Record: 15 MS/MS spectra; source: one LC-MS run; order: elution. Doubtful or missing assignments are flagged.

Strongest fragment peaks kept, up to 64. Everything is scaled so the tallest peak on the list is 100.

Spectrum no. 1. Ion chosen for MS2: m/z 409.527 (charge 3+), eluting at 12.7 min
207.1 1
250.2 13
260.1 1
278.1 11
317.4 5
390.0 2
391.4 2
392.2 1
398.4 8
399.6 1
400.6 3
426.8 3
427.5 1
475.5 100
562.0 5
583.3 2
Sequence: NYPPGQHGNSR
Assignment confidence: 0.60
Peak assignments: {"475.5": "y9(2+)", "317.4": "y9(3+)", "278.1": "b2", "250.2": "a2"}

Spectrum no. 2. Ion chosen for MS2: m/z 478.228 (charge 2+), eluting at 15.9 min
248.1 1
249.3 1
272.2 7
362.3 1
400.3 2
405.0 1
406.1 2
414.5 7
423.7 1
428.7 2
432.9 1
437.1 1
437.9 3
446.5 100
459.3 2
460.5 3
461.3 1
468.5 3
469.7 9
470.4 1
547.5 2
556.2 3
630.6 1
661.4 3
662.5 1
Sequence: M[Oxidation]M[Oxidation]NFKPR
Assignment confidence: 0.90
Cleavages seen: 3 of 6
Residues whose order the peaks leave open: N3-F4, P6-R7
Peak assignments: {"272.2": "y2", "400.3": "y3", "661.4": "y5", "556.2": "b4", "662.5": "y5 M+1"}

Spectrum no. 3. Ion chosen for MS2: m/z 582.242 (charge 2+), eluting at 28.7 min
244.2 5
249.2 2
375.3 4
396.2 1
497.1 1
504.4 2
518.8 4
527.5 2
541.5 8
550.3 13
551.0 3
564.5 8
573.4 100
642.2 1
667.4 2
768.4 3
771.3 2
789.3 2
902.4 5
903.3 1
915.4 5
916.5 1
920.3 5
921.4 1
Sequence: M[Oxidation]TM[Oxidation]TYEMPK
Assignment confidence: 0.99
Cleavages seen: 6 of 8
Residues whose order the peaks leave open: M1-T2, P8-K9
Peak assignments: {"244.2": "y2", "375.3": "y3", "504.4": "y4", "667.4": "y5", "768.4": "y6", "915.4": "y7", "249.2": "b2", "396.2": "b3", "497.1": "b4", "789.3": "b6", "920.3": "b7", "771.3": "b6-H2O", "902.4": "b7-H2O", "573.4": "p-H2O(2+)", "916.5": "y7 M+1", "921.4": "b7 M+1"}

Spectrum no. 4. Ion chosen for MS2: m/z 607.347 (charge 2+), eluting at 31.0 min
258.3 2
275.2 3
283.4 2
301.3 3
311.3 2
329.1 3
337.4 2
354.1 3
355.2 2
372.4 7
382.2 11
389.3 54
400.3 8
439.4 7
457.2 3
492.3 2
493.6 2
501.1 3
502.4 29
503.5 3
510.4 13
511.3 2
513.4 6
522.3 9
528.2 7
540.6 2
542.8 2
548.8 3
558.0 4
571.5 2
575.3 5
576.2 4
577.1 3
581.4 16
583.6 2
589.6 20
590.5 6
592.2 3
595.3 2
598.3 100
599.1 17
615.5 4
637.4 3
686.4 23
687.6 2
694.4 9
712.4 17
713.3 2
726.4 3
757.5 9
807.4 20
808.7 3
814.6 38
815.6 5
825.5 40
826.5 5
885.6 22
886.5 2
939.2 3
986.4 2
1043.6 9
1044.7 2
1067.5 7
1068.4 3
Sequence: VAGTAGAAIINQK
Assignment confidence: 0.99
Cleavages seen: 10 of 12
Residues whose order the peaks leave open: V1-A2, G3-T4
Peak assignments: {"275.2": "y2", "389.3": "y3", "502.4": "y4", "615.5": "y5", "686.4": "y6", "757.5": "y7", "814.6": "y8", "885.6": "y9", "1043.6": "y11", "522.3": "y11(2+)", "329.1": "b4", "400.3": "b5", "457.2": "b6", "712.4": "b9", "825.5": "b10", "1067.5": "b12", "382.2": "b5-H2O", "510.4": "b7-H2O", "581.4": "b8-H2O", "694.4": "b9-H2O", "807.4": "b10-H2O", "598.3": "p-H2O(2+)", "503.5": "y4 M+1", "511.3": "b7-H2O M+1", "713.3": "b9 M+1", "815.6": "y8 M+1", "826.5": "b10 M+1", "886.5": "y9 M+1", "1044.7": "y11 M+1", "1068.4": "b12 M+1"}

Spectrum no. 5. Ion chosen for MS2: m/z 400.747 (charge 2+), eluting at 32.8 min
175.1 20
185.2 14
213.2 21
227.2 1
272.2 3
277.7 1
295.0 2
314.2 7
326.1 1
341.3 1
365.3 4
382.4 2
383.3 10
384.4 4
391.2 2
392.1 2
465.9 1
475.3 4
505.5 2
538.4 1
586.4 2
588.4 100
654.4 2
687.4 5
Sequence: IVLNVDK
Assignment confidence: 0.98
Cleavages seen: 4 of 6
Residues whose order the peaks leave open: N4-D6
Peak assignments: {"475.3": "y4", "588.4": "y5", "687.4": "y6", "213.2": "b2", "654.4": "b6", "185.2": "a2"}

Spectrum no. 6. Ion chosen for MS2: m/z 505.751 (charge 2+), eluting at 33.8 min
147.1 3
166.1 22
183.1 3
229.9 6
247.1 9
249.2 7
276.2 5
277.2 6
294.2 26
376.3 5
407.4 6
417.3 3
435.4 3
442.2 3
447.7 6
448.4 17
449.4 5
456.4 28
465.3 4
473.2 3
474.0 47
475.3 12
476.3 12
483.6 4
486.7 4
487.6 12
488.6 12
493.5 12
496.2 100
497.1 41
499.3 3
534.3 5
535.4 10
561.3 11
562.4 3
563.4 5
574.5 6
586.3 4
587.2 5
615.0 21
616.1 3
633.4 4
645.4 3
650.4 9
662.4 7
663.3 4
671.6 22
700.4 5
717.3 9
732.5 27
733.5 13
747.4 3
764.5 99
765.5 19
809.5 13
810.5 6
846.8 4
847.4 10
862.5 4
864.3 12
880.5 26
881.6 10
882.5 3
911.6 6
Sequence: VM[Oxidation]NDQLFK
Assignment confidence: 0.99
Cleavages seen: 7 of 7
Residues whose order the peaks leave open: none
Peak assignments: {"147.1": "y1", "294.2": "y2", "407.4": "y3", "535.4": "y4", "650.4": "y5", "764.5": "y6", "911.6": "y7", "456.4": "y7(2+)", "247.1": "b2", "476.3": "b4", "717.3": "b6", "864.3": "b7", "276.2": "y2-H2O", "277.2": "y2-NH3", "633.4": "y5-NH3", "747.4": "y6-NH3", "586.3": "b5-H2O", "587.2": "b5-NH3", "700.4": "b6-NH3", "847.4": "b7-NH3", "765.5": "y6 M+1"}

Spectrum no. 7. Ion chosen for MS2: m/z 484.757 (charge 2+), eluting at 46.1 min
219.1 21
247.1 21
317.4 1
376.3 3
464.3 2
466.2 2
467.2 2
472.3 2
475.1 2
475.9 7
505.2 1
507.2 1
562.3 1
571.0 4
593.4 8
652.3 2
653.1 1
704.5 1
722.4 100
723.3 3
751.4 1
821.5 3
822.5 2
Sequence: FVEEFVAK
Assignment confidence: 0.99
Cleavages seen: 7 of 7
Residues whose order the peaks leave open: none
Peak assignments: {"464.3": "y4", "593.4": "y5", "722.4": "y6", "821.5": "y7", "247.1": "b2", "376.3": "b3", "505.2": "b4", "652.3": "b5", "751.4": "b6", "822.5": "b7", "219.1": "a2", "475.9": "p-H2O(2+)", "723.3": "y6 M+1"}

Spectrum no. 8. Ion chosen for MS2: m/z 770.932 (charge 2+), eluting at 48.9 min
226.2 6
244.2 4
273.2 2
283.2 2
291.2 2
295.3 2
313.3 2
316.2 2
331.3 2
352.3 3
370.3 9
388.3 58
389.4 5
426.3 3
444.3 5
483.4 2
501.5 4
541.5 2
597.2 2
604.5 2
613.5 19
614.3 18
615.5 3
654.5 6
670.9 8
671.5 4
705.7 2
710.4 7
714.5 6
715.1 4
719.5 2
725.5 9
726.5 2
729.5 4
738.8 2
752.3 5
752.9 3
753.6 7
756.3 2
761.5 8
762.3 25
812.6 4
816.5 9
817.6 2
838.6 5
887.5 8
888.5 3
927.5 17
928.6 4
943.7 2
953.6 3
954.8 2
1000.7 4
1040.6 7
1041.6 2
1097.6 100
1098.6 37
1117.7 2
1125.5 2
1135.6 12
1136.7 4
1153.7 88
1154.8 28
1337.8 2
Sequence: ISDKPIASDLIPSGK
Assignment confidence: 0.99
Cleavages seen: 13 of 14
Residues whose order the peaks leave open: G14-K15
Peak assignments: {"291.2": "y3", "388.3": "y4", "501.5": "y5", "729.5": "y7", "816.5": "y8", "887.5": "y9", "1000.7": "y10", "1097.6": "y11", "613.5": "y12(2+)", "670.9": "y13(2+)", "714.5": "y14(2+)", "316.2": "b3", "444.3": "b4", "654.5": "b6", "725.5": "b7", "812.6": "b8", "927.5": "b9", "1040.6": "b10", "1153.7": "b11", "1337.8": "b13", "273.2": "y3-H2O", "370.3": "y4-H2O", "426.3": "b4-H2O", "1135.6": "b11-H2O", "762.3": "p-H2O(2+)", "389.4": "y4 M+1", "726.5": "b7 M+1", "817.6": "y8 M+1", "888.5": "y9 M+1", "928.6": "b9 M+1", "1041.6": "b10 M+1", "1098.6": "y11 M+1", "1154.8": "b11 M+1"}

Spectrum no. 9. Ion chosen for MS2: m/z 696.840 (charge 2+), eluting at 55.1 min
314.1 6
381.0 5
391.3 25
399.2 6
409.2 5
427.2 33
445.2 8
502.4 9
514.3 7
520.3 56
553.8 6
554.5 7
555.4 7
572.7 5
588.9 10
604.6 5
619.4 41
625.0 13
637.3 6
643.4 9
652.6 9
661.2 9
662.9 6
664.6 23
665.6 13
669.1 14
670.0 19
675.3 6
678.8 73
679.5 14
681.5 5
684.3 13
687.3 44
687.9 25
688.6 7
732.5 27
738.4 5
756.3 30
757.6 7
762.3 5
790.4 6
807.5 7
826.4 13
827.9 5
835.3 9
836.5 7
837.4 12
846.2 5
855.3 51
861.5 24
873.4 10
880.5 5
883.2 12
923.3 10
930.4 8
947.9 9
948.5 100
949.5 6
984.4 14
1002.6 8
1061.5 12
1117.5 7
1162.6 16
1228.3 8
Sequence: ETTISELVEDEK
Assignment confidence: 0.99
Cleavages seen: 9 of 11
Residues whose order the peaks leave open: E1-T2, E11-K12
Peak assignments: {"391.3": "y3", "520.3": "y4", "619.4": "y5", "732.5": "y6", "861.5": "y7", "948.5": "y8", "1061.5": "y9", "1162.6": "y10", "445.2": "b4", "661.2": "b6", "873.4": "b8", "1002.6": "b9", "1117.5": "b10", "930.4": "y8-H2O", "314.1": "b3-H2O", "427.2": "b4-H2O", "514.3": "b5-H2O", "643.4": "b6-H2O", "687.9": "p-H2O(2+)", "949.5": "y8 M+1"}

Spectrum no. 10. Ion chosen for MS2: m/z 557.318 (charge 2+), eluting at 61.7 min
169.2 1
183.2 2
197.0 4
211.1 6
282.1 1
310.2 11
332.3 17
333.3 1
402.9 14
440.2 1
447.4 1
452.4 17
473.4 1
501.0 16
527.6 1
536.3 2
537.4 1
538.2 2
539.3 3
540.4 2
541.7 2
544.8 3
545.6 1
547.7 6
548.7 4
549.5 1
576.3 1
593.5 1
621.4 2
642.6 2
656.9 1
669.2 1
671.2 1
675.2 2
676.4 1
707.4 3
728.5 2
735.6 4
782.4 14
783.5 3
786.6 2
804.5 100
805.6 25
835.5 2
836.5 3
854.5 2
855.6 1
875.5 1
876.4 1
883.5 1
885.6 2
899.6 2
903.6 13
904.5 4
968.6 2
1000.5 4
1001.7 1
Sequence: IPVPFIDAGGK
Assignment confidence: 0.99
Cleavages seen: 5 of 10
Residues whose order the peaks leave open: F5-D7, A8-K11
Peak assignments: {"332.3": "y4", "707.4": "y7", "804.5": "y8", "402.9": "y8(2+)", "903.6": "y9", "452.4": "y9(2+)", "1000.5": "y10", "501.0": "y10(2+)", "211.1": "b2", "310.2": "b3", "782.4": "b7", "885.6": "y9-H2O", "536.3": "b5-H2O", "836.5": "b8-NH3", "783.5": "b7 M+1", "805.6": "y8 M+1", "904.5": "y9 M+1"}

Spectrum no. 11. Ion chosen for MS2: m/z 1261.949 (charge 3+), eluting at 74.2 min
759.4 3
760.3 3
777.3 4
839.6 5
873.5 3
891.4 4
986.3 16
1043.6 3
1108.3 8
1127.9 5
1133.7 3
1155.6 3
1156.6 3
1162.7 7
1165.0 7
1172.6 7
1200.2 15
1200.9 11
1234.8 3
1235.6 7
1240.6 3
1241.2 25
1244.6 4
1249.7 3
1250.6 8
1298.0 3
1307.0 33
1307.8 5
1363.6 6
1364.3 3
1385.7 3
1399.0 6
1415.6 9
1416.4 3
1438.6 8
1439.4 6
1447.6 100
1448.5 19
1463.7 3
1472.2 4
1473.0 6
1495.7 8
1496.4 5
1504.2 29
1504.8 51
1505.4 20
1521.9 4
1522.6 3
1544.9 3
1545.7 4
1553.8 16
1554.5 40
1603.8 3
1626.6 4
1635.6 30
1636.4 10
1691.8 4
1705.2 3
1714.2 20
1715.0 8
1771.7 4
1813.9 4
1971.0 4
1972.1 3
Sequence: GELSQYVNPAINVAIEDGHVTLTENEKEM[Oxidation]IDNPK
Assignment confidence: 0.90
Cleavages seen: 14 of 33
Residues whose order the peaks leave open: G1-Q5, A10-I11, A14-I15, G18-V20, T21-L22, T23-D31, N32-K34
Peak assignments: {"1463.7": "y12", "839.6": "y14(2+)", "1971.0": "y17", "986.3": "y17(2+)", "1043.6": "y18(2+)", "1108.3": "y19(2+)", "1249.7": "y22(2+)", "1307.0": "y23(2+)", "1399.0": "y25(2+)", "1447.6": "y26(2+)", "1504.2": "y27(2+)", "1553.8": "y28(2+)", "1635.6": "y29(2+)", "777.3": "b7", "891.4": "b8", "1172.6": "b11", "1385.7": "b13", "1813.9": "b17", "1714.2": "b31(2+)", "759.4": "b7-H2O", "760.3": "b7-NH3", "1200.2": "y21(2+) or y32(3+)", "1495.7": "y27-H2O(2+) or y27-NH3(2+)", "1972.1": "y17 M+1"}

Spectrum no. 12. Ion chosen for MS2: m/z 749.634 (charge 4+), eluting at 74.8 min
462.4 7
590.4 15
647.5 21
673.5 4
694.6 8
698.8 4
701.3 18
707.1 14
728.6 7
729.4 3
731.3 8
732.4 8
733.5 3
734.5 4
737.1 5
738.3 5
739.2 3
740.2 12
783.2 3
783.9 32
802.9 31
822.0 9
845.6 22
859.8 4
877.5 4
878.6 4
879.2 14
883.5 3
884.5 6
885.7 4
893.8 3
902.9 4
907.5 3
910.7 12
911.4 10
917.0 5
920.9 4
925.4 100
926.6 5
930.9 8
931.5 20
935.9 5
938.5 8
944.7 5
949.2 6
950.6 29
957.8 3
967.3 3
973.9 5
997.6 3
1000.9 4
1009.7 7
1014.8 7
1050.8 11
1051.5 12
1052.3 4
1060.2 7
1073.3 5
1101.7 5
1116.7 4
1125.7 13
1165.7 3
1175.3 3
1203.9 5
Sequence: GM[Oxidation]PVTNFISEEKLNEVAAATMVGGATLTK
Assignment confidence: 0.90
Cleavages seen: 8 of 28
Residues whose order the peaks leave open: G1-M2, P3-A17, G24-A25, T26-K29
Peak assignments: {"462.4": "y4", "590.4": "y6", "647.5": "y7", "877.5": "y9", "931.5": "y27(3+)", "938.5": "b17(2+)", "1009.7": "b19(2+)", "1125.7": "b21(2+)", "1175.3": "b22(2+)", "879.2": "y18-H2O(2+)", "925.4": "y27-H2O(3+)"}

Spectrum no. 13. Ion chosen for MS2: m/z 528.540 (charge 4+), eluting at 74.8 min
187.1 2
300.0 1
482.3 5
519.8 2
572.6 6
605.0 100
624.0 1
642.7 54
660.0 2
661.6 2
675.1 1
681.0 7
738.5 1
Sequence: ADIPENIKEHLIVELYSK
Assignment confidence: 0.90
Cleavages seen: 3 of 17
Residues whose order the peaks leave open: P4-K18
Peak assignments: {"605.0": "y15(3+)", "642.7": "y16(3+)", "681.0": "y17(3+)", "187.1": "b2"}

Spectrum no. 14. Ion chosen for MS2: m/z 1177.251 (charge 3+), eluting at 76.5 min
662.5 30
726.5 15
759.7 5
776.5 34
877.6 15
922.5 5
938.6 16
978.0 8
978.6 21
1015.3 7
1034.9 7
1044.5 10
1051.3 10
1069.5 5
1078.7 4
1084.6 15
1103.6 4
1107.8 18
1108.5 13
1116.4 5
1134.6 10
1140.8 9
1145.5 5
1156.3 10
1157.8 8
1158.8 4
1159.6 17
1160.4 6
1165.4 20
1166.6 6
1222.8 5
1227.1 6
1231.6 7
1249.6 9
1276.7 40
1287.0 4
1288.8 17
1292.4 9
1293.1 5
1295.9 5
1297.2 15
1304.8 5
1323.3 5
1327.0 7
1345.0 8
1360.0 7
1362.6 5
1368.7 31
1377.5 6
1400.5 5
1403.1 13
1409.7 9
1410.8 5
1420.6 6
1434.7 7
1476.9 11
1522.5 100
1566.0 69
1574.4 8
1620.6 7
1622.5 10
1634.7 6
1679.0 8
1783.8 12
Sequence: FFIDTANLEQIQEAYDLGVLDGVTTNPSLM[Oxidation]AK
Assignment confidence: 0.90
Cleavages seen: 11 of 31
Residues whose order the peaks leave open: F1-L8, E9-Q12, E13-Y15, D16-V19, P27-K32
Peak assignments: {"662.5": "y6", "776.5": "y7", "877.6": "y8", "978.6": "y9", "1134.6": "y11", "1249.6": "y12", "1362.6": "y13", "1304.8": "y24(2+)", "922.5": "b8", "1420.6": "b12", "1783.8": "b15", "1084.6": "b19(2+)", "1227.1": "b22(2+)", "1276.7": "b23(2+)", "1368.7": "b25-H2O(2+)", "1574.4": "b29-H2O(2+)"}

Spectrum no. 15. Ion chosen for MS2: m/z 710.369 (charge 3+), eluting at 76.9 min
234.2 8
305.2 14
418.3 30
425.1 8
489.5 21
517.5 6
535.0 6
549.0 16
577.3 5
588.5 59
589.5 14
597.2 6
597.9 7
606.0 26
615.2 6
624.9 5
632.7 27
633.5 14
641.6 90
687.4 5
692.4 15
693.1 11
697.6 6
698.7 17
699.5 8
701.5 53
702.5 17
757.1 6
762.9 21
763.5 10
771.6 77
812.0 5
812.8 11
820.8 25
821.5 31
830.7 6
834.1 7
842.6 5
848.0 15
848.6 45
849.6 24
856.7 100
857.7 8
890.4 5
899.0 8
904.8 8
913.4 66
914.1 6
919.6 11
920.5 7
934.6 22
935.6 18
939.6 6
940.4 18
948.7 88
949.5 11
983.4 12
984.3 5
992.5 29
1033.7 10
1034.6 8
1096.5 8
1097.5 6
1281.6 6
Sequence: DFAQDKDYLNAFIVALASK
Assignment confidence: 0.99
Cleavages seen: 12 of 18
Residues whose order the peaks leave open: D1-D5, K6-Y8
Peak assignments: {"234.2": "y2", "305.2": "y3", "418.3": "y4", "489.5": "y5", "588.5": "y6", "701.5": "y7", "848.6": "y8", "919.6": "y9", "1033.7": "y10", "517.5": "y10(2+)", "577.3": "b5", "983.4": "b8", "1096.5": "b9", "549.0": "b9(2+)", "606.0": "b10(2+)", "1281.6": "b11", "641.6": "b11(2+)", "771.6": "b13(2+)", "820.8": "b14(2+)", "856.7": "b15(2+)", "913.4": "b16(2+)", "948.7": "b17(2+)", "992.5": "b18(2+)", "830.7": "y8-H2O", "687.4": "b6-H2O", "812.0": "b14-H2O(2+)", "939.6": "b17-H2O(2+)", "589.5": "y6 M+1", "702.5": "y7 M+1", "849.6": "y8 M+1", "920.5": "y9 M+1", "984.3": "b8 M+1", "1034.6": "y10 M+1", "1097.5": "b9 M+1"}

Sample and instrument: Sample species: Bacteroides thetaiotaomicron. Cells harvested in mid-exponential phase; soluble proteome by sonication, then SDS-PAGE with 10 gel slices and trypsin digestion; nano-UPLC C18 reversed-phase on LTQ-Orbitrap. Conditions of this sample: strain: 3731. The proteins had been digested by trypsin. MS/MS on LTQ Orbitrap Classic, fragmentation by CID. The fragment scans are low resolution (about ±0.5 m/z).